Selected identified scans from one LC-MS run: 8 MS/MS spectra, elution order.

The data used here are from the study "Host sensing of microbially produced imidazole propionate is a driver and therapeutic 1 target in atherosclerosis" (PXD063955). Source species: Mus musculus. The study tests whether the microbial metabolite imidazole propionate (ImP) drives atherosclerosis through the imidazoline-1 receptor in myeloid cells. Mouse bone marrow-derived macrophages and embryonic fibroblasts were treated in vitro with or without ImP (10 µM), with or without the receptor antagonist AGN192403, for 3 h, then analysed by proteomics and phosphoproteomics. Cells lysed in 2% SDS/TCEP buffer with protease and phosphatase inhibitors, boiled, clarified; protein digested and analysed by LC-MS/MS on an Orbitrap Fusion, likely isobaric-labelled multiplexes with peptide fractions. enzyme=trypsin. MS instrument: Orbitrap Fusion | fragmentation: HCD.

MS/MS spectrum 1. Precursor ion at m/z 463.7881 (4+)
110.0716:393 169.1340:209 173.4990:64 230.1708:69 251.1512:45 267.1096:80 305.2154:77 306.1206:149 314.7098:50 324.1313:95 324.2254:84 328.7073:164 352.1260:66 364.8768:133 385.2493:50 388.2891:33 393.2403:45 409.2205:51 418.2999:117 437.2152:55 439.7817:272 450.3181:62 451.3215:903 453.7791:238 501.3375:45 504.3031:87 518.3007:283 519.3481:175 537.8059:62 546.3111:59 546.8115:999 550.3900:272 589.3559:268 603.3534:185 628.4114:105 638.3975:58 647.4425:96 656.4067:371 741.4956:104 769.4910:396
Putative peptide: (+304.21)-LTHLHEGLPVK(+304.21) - 99%
Monoisotopic mass: 1851.1227 Da; Backbone bonds with an ion: 10 of 10; Organism: Mus musculus; Order not shown by the fragments: none
Interpreted peaks:
110.0716 393 immonium H
169.1340 209 unassigned
173.4990 64 unassigned
230.1708 69 unassigned
251.1512 45 internal HL
267.1096 80 internal HE
305.2154 77 tag ion
306.1206 149 internal HEG-H2O
314.7098 50 unassigned
324.1313 95 internal HEG
324.2254 84 y_3 2+
328.7073 164 b_3 2+
352.1260 66 unassigned
364.8768 133 b_7 3+
385.2493 50 b_4 2+
388.2891 33 unassigned
393.2403 45 unassigned
409.2205 51 unassigned
418.2999 117 b_1
437.2152 55 internal LHEG
439.7817 272 unassigned
450.3181 62 unassigned
451.3215 903 y_1
453.7791 238 b_5 2+
501.3375 45 b_2-H2O
504.3031 87 unassigned
518.3007 283 b_6 2+
519.3481 175 b_2
537.8059 62 b_7-H2O 2+
546.3111 59 unassigned
546.8115 999 b_7 2+
550.3900 272 y_2
589.3559 268 unassigned
603.3534 185 b_8 2+
628.4114 105 a_3
638.3975 58 b_3-H2O
647.4425 96 y_3
656.4067 371 b_3
741.4956 104 a_4
769.4910 396 b_4

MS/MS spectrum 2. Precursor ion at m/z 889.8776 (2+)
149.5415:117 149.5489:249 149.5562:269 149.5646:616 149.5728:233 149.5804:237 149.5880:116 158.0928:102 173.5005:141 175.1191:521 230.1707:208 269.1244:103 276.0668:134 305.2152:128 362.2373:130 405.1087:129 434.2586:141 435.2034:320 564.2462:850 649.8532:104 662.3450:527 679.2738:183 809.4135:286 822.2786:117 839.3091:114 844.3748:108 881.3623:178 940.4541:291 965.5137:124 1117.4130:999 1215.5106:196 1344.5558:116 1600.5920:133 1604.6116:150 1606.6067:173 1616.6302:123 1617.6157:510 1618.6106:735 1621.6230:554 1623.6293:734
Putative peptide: (+304.21)-GANDFMC(+57.02)DEMER - 99%
Monoisotopic mass: 1777.7394 Da; Backbone bonds with an ion: 8 of 11; Order not shown by the fragments: A2-D4, M10-E11
Interpreted peaks:
149.5415 117 unassigned
149.5489 249 unassigned
149.5562 269 unassigned
149.5646 616 unassigned
149.5728 233 unassigned
149.5804 237 unassigned
149.5880 116 unassigned
158.0928 102 y_1-NH3
173.5005 141 unassigned
175.1191 521 y_1
230.1707 208 unassigned
269.1244 103 unassigned
276.0668 134 internal C(+57.02)D
305.2152 128 tag ion
362.2373 130 b_1
405.1087 129 internal C(+57.02)DE
434.2586 141 unassigned
435.2034 320 y_3
564.2462 850 y_4
649.8532 104 unassigned
662.3450 527 b_4
679.2738 183 y_5
809.4135 286 b_5
822.2786 117 y_6-NH3
839.3091 114 y_6
844.3748 108 unassigned
881.3623 178 parent-NH3 2+
940.4541 291 b_6
965.5137 124 unassigned
1117.4130 999 y_8
1215.5106 196 b_8
1344.5558 116 b_9
1600.5920 133 unassigned
1604.6116 150 unassigned
1606.6067 173 unassigned
1616.6302 123 unassigned
1617.6157 510 unassigned
1618.6106 735 unassigned
1621.6230 554 unassigned
1623.6293 734 unassigned

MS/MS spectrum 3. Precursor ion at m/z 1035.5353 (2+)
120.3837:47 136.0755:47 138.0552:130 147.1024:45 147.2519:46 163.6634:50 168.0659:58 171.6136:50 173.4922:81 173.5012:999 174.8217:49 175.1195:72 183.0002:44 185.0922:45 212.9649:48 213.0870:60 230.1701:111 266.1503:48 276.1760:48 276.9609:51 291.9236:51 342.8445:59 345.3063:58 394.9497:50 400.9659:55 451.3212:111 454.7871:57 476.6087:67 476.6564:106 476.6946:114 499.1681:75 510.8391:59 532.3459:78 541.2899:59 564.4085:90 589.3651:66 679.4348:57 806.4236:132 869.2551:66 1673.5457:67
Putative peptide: (+304.21)-AGVGPSC(+57.02)DDEVDLK(+304.21) - 90%
Monoisotopic mass: 2069.0596 Da; Backbone bonds with an ion: 5 of 13; Organism: Mus musculus; Order not shown by the fragments: A1-V3, P5-V11
Interpreted peaks:
120.3837 47 unassigned
136.0755 47 unassigned
138.0552 130 unassigned
147.1024 45 unassigned
147.2519 46 unassigned
163.6634 50 unassigned
168.0659 58 unassigned
171.6136 50 unassigned
173.4922 81 unassigned
173.5012 999 unassigned
174.8217 49 unassigned
175.1195 72 unassigned
183.0002 44 unassigned
185.0922 45 unassigned
212.9649 48 unassigned
213.0870 60 unassigned
230.1701 111 unassigned
266.1503 48 unassigned
276.1760 48 unassigned
276.9609 51 unassigned
291.9236 51 unassigned
342.8445 59 unassigned
345.3063 58 unassigned
394.9497 50 unassigned
400.9659 55 unassigned
451.3212 111 y_1
454.7871 57 unassigned
476.6087 67 unassigned
476.6564 106 unassigned
476.6946 114 unassigned
499.1681 75 unassigned
510.8391 59 unassigned
532.3459 78 b_3
541.2899 59 unassigned
564.4085 90 y_2
589.3651 66 b_4
679.4348 57 y_3
806.4236 132 unassigned
869.2551 66 unassigned
1673.5457 67 unassigned

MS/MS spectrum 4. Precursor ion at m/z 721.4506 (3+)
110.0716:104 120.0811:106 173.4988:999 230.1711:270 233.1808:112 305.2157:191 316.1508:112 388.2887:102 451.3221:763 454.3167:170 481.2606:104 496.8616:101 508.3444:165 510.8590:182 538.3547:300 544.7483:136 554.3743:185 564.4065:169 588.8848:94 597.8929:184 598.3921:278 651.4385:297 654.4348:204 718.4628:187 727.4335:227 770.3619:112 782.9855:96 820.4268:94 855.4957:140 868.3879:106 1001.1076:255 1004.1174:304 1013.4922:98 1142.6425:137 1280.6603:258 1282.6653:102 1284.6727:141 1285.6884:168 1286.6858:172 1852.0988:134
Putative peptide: (+304.21)-K(+304.21)LGISSLQEFK(+304.21) - 99%
Monoisotopic mass: 2161.3292 Da; Backbone bonds with an ion: 8 of 10; Organism: Mus musculus; Order not shown by the fragments: K1-G3
Interpreted peaks:
110.0716 104 unassigned
120.0811 106 immonium F
173.4988 999 unassigned
230.1711 270 unassigned
233.1808 112 unassigned
305.2157 191 tag ion
316.1508 112 unassigned
388.2887 102 unassigned
451.3221 763 y_1
454.3167 170 b_3 2+
481.2606 104 unassigned
496.8616 101 unassigned
508.3444 165 unassigned
510.8590 182 b_4 2+
538.3547 300 unassigned
544.7483 136 unassigned
554.3743 185 b_5 2+
564.4065 169 unassigned
588.8848 94 b_6-H2O 2+
597.8929 184 b_6 2+
598.3921 278 y_2
651.4385 297 unassigned
654.4348 204 b_7 2+
718.4628 187 b_8 2+
727.4335 227 y_3
770.3619 112 unassigned
782.9855 96 b_9 2+
820.4268 94 unassigned
855.4957 140 y_4
868.3879 106 unassigned
1001.1076 255 unassigned
1004.1174 304 unassigned
1013.4922 98 unassigned
1142.6425 137 y_7
1280.6603 258 unassigned
1282.6653 102 unassigned
1284.6727 141 unassigned
1285.6884 168 unassigned
1286.6858 172 unassigned
1852.0988 134 unassigned

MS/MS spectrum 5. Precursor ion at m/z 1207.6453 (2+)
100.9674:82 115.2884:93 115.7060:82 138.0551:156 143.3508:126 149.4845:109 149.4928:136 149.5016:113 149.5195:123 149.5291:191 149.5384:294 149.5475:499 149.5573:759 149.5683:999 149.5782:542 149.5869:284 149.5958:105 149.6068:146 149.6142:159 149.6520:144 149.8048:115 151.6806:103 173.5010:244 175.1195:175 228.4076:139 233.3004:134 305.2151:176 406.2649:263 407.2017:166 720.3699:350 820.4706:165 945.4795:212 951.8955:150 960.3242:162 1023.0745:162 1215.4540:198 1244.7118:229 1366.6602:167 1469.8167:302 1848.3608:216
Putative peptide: (+304.21)-TGPC(+57.02)PQGPAPEVVIYQQLR - 90%
Monoisotopic mass: 2413.2749 Da; Backbone bonds with an ion: 6 of 18; Organism: Mus musculus; Order not shown by the fragments: G2-C4, P5-Q6, G7-A9, P10-V13, I14-L18
Interpreted peaks:
100.9674 82 unassigned
115.2884 93 unassigned
115.7060 82 unassigned
138.0551 156 unassigned
143.3508 126 unassigned
149.4845 109 unassigned
149.4928 136 unassigned
149.5016 113 unassigned
149.5195 123 unassigned
149.5291 191 unassigned
149.5384 294 unassigned
149.5475 499 unassigned
149.5573 759 unassigned
149.5683 999 unassigned
149.5782 542 unassigned
149.5869 284 unassigned
149.5958 105 unassigned
149.6068 146 unassigned
149.6142 159 unassigned
149.6520 144 unassigned
149.8048 115 unassigned
151.6806 103 unassigned
173.5010 244 unassigned
175.1195 175 y_1
228.4076 139 unassigned
233.3004 134 unassigned
305.2151 176 tag ion
406.2649 263 b_1
407.2017 166 unassigned
720.3699 350 b_4
820.4706 165 y_6
945.4795 212 b_6
951.8955 150 unassigned
960.3242 162 unassigned
1023.0745 162 unassigned
1215.4540 198 unassigned
1244.7118 229 y_10
1366.6602 167 unassigned
1469.8167 302 y_13
1848.3608 216 unassigned

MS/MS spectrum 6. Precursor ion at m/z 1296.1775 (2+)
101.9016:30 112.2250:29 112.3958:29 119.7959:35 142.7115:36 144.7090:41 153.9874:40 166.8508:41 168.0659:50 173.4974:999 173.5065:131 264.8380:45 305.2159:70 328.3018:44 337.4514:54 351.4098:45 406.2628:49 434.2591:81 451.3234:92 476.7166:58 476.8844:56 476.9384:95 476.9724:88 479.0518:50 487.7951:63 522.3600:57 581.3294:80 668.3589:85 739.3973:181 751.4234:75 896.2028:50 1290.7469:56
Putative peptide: (+304.21)-EFSAPSTPTGTLEFAGGDAK(+304.21) - 90%
Monoisotopic mass: 2590.3412 Da; Backbone bonds with an ion: 7 of 19; Organism: Mus musculus; Order not shown by the fragments: P5-A15, G16-D18
Interpreted peaks:
101.9016 30 unassigned
112.2250 29 unassigned
112.3958 29 unassigned
119.7959 35 unassigned
142.7115 36 unassigned
144.7090 41 unassigned
153.9874 40 unassigned
166.8508 41 unassigned
168.0659 50 unassigned
173.4974 999 unassigned
173.5065 131 unassigned
264.8380 45 unassigned
305.2159 70 tag ion
328.3018 44 unassigned
337.4514 54 unassigned
351.4098 45 unassigned
406.2628 49 a_1
434.2591 81 b_1
451.3234 92 y_1
476.7166 58 unassigned
476.8844 56 unassigned
476.9384 95 unassigned
476.9724 88 unassigned
479.0518 50 unassigned
487.7951 63 unassigned
522.3600 57 y_2
581.3294 80 b_2
668.3589 85 b_3
739.3973 181 b_4
751.4234 75 y_5
896.2028 50 unassigned
1290.7469 56 unassigned

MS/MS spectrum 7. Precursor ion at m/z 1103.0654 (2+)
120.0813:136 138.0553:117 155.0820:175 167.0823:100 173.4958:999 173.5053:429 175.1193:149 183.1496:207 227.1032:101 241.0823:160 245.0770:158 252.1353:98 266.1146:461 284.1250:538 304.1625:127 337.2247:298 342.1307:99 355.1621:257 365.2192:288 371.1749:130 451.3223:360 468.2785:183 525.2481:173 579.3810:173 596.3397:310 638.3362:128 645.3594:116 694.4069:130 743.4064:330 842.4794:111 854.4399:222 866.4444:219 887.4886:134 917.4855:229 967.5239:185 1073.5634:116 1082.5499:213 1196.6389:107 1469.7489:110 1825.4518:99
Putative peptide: (+42.01)-GTTAPGPIC(+57.02)LLDLC(+57.02)DQK(+304.21) - 90%
Monoisotopic mass: 2204.1142 Da; Backbone bonds with an ion: 6 of 16; Organism: Mus musculus; Order not shown by the fragments: G1-L11
Interpreted peaks:
120.0813 136 unassigned
138.0553 117 unassigned
155.0820 175 unassigned
167.0823 100 unassigned
173.4958 999 unassigned
173.5053 429 unassigned
175.1193 149 unassigned
183.1496 207 unassigned
227.1032 101 unassigned
241.0823 160 unassigned
245.0770 158 unassigned
252.1353 98 internal PGP
266.1146 461 unassigned
284.1250 538 b_3-H2O
304.1625 127 unassigned
337.2247 298 unassigned
342.1307 99 unassigned
355.1621 257 b_4-H2O
365.2192 288 internal PGPI
371.1749 130 internal PIC(+57.02)
451.3223 360 y_1
468.2785 183 unassigned
525.2481 173 internal PGPIC(+57.02)
579.3810 173 y_2
596.3397 310 unassigned
638.3362 128 internal PGPIC(+57.02)L
645.3594 116 unassigned
694.4069 130 y_3
743.4064 330 unassigned
842.4794 111 unassigned
854.4399 222 y_4
866.4444 219 unassigned
887.4886 134 unassigned
917.4855 229 unassigned
967.5239 185 y_5
1073.5634 116 unassigned
1082.5499 213 y_6
1196.6389 107 unassigned
1469.7489 110 unassigned
1825.4518 99 unassigned
Probable second peptide in the scan: (+304.21)-YQFVTEPEDEEDEEDEEEEEDDEDLEELEVLER, charge 4, m/z 1102.71; its peaks: 175.1193 y_1, 304.1625 y_2, 596.3397 b_2, 645.3594 y_5, 743.4064 b_3, 842.4794 b_4, 887.4886 y_7

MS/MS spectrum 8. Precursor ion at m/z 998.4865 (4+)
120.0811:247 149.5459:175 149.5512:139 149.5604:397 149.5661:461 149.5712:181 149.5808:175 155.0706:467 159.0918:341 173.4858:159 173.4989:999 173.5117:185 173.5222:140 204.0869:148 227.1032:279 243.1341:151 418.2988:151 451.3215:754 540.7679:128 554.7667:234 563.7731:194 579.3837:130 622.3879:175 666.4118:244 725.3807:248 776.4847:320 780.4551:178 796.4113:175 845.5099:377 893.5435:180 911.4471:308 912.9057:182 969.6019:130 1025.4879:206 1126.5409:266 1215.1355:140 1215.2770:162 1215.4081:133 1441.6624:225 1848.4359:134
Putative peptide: (+304.21)-GFTDADNTWEPEENLDC(+57.02)PELIEAFLNSQK(+304.21) - 90%
Monoisotopic mass: 3989.9126 Da; Backbone bonds with an ion: 11 of 28; Organism: Mus musculus; Order not shown by the fragments: G1-D4, W9-E10, P11-F24
Interpreted peaks:
120.0811 247 immonium F
149.5459 175 unassigned
149.5512 139 unassigned
149.5604 397 unassigned
149.5661 461 unassigned
149.5712 181 unassigned
149.5808 175 unassigned
155.0706 467 unassigned
159.0918 341 immonium W
173.4858 159 unassigned
173.4989 999 unassigned
173.5117 185 unassigned
173.5222 140 unassigned
204.0869 148 unassigned
227.1032 279 unassigned
243.1341 151 unassigned
418.2988 151 unassigned
451.3215 754 y_1
540.7679 128 unassigned
554.7667 234 unassigned
563.7731 194 unassigned
579.3837 130 y_2
622.3879 175 unassigned
666.4118 244 y_3
725.3807 248 b_4
776.4847 320 unassigned
780.4551 178 y_4
796.4113 175 b_5
845.5099 377 unassigned
893.5435 180 y_5
911.4471 308 b_6
912.9057 182 unassigned
969.6019 130 unassigned
1025.4879 206 b_7
1126.5409 266 b_8
1215.1355 140 unassigned
1215.2770 162 unassigned
1215.4081 133 unassigned
1441.6624 225 b_10
1848.4359 134 unassigned